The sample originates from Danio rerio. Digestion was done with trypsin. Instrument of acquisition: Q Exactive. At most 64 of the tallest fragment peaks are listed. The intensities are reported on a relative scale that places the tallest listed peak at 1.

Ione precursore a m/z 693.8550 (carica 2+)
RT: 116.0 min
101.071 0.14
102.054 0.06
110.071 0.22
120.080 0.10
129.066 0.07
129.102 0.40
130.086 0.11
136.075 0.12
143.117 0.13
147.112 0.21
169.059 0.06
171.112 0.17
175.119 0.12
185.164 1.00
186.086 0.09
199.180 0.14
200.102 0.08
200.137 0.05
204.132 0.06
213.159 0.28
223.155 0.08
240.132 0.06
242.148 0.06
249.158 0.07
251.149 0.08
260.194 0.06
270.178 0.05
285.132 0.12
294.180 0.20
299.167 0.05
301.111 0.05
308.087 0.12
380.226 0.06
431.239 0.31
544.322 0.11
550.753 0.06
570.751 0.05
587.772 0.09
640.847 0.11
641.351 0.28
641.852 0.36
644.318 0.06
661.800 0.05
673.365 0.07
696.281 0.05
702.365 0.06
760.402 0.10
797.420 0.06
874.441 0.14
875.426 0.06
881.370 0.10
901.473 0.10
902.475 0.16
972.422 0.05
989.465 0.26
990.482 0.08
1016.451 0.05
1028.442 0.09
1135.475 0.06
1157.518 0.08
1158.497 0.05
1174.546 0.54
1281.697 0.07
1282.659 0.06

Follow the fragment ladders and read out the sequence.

Precursor m/z 693.8550, charge 2+, neutral mass 1385.695 Da.

Stepping through the y ions from the C-terminus, beginning from water plus a proton (19.018):
y1 147.112: +128.094 = K
y2 294.180: +147.068 = F
y3 431.239: +137.059 = H
y4 544.322: +113.083 = L/I
y5 673.365: +129.043 = E
y6 760.402: +87.037 = S
y7 874.441: +114.039 = N
y8 989.465: +115.024 = D
y10 1174.546: +185.081 = a gap (could be A + N, or G + Q, in either order)
From the final y ion to the whole peptide (MH+): 212.16 = a gap (could be L/I + V, in either order)

The b-ion series, read from the N-terminus, with a start of 1.007 (one proton):
b2 213.159: +212.152 = a gap (could be L/I + V, in either order)
b3 270.178: +57.019 = G

b 270.178 plus y 989.465 differs from the neutral mass plus two protons by 128.07 = Q

Sequence with mass gaps: [212.152]GQDNSELHFK. L = Leu or Ile.

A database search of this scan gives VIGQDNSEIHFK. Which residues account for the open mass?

212.152 = VI (calculated 212.152)
Calculated mass 1385.694 Da; observed 1385.695 Da.

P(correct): 0.99
Peak assignments:
  101.071 imm. Q
  102.054 imm. E
  110.071 imm. H
  120.080 imm. F
  129.102 y1-H2O
  130.086 y1-NH3
  143.117 internal IG-CO
  147.112 y1
  171.112 internal IG
  185.164 a2
  186.086 internal GQ
  213.159 b2
  223.155 internal IH-CO
  251.149 internal IH
  270.178 b3
  285.132 internal HF
  294.180 y2
  301.111 internal GQD
  380.226 b4-H2O
  431.239 y3
  544.322 y4
  550.753 y9-NH3^2
  587.772 y10^2
  644.318 y11^2
  673.365 y5
  760.402 y6
  874.441 y7
  989.465 y8
  1157.518 y10-NH3
  1174.546 y10